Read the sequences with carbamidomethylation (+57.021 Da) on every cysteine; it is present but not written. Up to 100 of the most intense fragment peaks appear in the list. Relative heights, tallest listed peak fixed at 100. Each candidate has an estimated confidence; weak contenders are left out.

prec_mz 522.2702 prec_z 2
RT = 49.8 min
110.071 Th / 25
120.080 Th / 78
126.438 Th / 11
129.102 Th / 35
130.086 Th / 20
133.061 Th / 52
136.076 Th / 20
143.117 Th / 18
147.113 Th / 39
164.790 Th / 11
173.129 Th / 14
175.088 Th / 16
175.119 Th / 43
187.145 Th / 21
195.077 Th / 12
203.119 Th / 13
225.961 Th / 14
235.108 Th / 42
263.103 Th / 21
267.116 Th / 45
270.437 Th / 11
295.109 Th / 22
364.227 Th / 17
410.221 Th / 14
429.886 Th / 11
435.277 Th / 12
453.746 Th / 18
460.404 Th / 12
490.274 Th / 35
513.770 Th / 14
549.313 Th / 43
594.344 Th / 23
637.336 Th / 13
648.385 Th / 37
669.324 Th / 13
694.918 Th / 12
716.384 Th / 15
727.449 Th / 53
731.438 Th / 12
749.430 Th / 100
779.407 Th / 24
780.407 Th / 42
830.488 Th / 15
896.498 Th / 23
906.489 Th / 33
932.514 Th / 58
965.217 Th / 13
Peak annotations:
| m/z | ion |
|---|---|
| 120.080 | imm. F |
| 175.119 | y1 |
| 267.116 | a2 |
| 295.109 | b2 |
| 435.277 | y3 |
| 490.274 | precursor-CH4SO^2+ |
| 549.313 | y4 |
| 648.385 | y5 |
| 749.430 | y6 |
| 896.498 | y7 |
Candidate: M[Oxidation]FTVNFLR [confident]
Modified residues: oxidation on M1 | Chemical formula: C48H74N12O12S | Calculated mass: 1042.5270 Da | Mass error: -1.1 ppm | Explained intensity: 35% | Backbone bonds with an ion: 6 of 7 | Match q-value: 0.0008 | Observed mass: 1042.526 Da | Order not fixed by the main ion series: F6-L7

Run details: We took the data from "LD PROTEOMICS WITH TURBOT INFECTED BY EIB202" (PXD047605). Species: Scophthalmus maximus. Conditions of this sample: material: liver lipid droplets; time: 48 hours post-injection; treatment: PBS injection (control). Cleavage enzyme: trypsin. The instrument in this experiment was Q Exactive HF; ions were fragmented by HCD.